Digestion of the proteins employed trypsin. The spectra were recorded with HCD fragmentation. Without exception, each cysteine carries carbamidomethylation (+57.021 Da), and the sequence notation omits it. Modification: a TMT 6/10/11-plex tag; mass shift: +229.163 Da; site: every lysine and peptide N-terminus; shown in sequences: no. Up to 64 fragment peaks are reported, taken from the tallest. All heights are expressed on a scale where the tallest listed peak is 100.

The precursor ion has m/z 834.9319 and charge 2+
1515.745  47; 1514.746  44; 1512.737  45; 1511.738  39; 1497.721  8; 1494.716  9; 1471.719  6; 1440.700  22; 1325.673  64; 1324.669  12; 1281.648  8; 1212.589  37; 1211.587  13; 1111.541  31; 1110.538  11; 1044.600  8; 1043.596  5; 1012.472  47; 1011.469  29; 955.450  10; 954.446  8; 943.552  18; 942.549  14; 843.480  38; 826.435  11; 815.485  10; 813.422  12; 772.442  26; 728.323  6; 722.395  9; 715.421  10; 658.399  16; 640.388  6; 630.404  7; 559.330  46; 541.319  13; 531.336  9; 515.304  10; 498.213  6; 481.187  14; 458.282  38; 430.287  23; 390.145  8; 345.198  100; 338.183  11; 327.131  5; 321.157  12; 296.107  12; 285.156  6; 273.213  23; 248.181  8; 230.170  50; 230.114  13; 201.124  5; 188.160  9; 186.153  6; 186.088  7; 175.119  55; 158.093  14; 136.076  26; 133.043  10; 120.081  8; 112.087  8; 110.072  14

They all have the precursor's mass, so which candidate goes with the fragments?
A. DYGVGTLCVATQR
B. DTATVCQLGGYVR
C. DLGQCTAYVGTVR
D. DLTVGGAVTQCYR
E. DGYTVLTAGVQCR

Candidate D: DLTVGGAVTQCYR.

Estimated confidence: confident
Peak assignments: b1 345.20; y1 175.12; cleaved tag 230.17; b3 559.33; b7 843.48; b2 458.28; y9 1011.47; imm Y 136.08; b6 772.44; a2 430.29; b4 658.40; y1-NH3 158.09; y3-NH3 481.19; b8 942.55; y11 1211.59; b3-H2O 541.32; TQ internal 230.11; y12 1324.67; y2-NH3 321.16; y10 1110.54; y2 338.18; imm C(cam) 133.04; b5 715.42; a7 815.49; a3 531.34; imm R-NH3 112.09; y8 954.45; TQC internal 390.15; a4 630.40; GGA internal 186.09; y3 498.21; VGGA internal 285.16; b4-H2O 640.39; TV internal 201.12; b9 1043.60